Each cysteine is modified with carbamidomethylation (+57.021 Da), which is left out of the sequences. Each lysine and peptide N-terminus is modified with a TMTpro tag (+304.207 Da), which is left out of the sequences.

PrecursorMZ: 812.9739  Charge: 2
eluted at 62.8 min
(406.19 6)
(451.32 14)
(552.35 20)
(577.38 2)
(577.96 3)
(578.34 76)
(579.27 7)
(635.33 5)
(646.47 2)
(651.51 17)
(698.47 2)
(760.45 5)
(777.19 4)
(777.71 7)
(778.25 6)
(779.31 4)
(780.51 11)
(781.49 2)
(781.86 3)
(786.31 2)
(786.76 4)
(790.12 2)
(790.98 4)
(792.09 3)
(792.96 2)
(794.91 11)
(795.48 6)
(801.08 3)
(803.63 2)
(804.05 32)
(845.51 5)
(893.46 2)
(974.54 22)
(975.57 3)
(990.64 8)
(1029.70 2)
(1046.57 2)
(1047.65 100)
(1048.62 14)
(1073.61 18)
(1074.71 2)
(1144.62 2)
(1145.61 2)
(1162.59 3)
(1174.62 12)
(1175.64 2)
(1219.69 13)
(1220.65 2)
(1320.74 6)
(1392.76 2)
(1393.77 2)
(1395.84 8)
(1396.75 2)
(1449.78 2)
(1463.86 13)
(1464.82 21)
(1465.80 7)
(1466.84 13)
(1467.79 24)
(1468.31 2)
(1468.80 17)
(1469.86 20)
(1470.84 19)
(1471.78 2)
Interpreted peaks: 451.32: y1, 552.35: y2, 651.51: y3, 780.51: y4, 990.64: y6, 1047.65: y7, 1162.59: y8, 1219.69: y9, 406.19: b1, 578.34: b3, 635.33: b4, 845.51: b6, 974.54: b7, 1073.61: b8, 1174.62: b9, 1144.62: y8-H2O, 804.05: prec-H2O^2, 579.27: b3 isotope, 781.49: y4 isotope, 975.57: b7 isotope, 1048.62: y7 isotope, 1074.71: b8 isotope, 1175.64: b9 isotope, 1220.65: y9 isotope
Candidate: TGDGPLEVTK
P(correct): 99%
Modified residues: only the fixed ones
Molecular formula: C59[13C]14H123N13[15N]4O23
Calculated monoisotopic mass: 1623.9329 Da
Precursor error: +0.2 ppm
Protein: DUF3117 domain-containing protein (J4032_06065, A0ABY3WHQ3)
Position in protein: 8-17
Taxon: Streptomyces formicae
Stretches of unproven order: P5-L6

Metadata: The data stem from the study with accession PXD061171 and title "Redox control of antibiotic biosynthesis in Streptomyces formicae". The analysed material came from Streptomyces formicae. Recorded for this sample: material: whole-cell biomass; medium: SFM agar; time: 5 days growth. The proteins had been digested by trypsin. Peptides were fragmented with CID and the spectra were recorded on Orbitrap Eclipse. The fragment scans are low resolution (about ±0.5 m/z).